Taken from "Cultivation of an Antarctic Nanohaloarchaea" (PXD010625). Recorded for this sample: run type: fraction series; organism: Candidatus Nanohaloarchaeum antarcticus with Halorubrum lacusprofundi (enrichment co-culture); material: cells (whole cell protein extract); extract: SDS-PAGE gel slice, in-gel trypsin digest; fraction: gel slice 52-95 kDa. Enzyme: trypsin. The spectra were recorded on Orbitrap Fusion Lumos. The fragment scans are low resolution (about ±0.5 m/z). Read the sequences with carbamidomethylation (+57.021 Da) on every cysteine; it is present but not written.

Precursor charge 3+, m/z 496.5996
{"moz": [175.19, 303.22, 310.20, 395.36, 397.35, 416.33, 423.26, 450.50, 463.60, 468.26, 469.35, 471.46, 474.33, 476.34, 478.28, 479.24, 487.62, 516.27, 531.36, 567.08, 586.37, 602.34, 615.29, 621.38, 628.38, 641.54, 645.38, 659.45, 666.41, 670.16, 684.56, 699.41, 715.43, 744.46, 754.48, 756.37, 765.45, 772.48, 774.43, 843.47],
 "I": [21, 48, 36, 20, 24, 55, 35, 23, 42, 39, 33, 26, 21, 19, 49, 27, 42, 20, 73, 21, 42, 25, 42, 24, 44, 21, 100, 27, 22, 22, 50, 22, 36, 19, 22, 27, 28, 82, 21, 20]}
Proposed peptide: IPVIYEGANDIQR
Est. probability: 99%
Also possible: nothing close
Molecular formula: C66H106N18O21; Error: -0.7 ppm; Cleavages seen: 10 of 12; Precursor neutral mass: 1486.777 Da; Order not shown by the fragments: I1-V3
Peak annotations:
ion	m/z
y1	175.19
y2	303.22
y3	416.33
y4	531.36
y5	645.38
b3	310.20
b4	423.26
b5	586.37
b6	715.43
b7	772.48
b8	843.47
y6-NH3	699.41
y7-NH3	756.37
b7-H2O	754.48
a4	395.36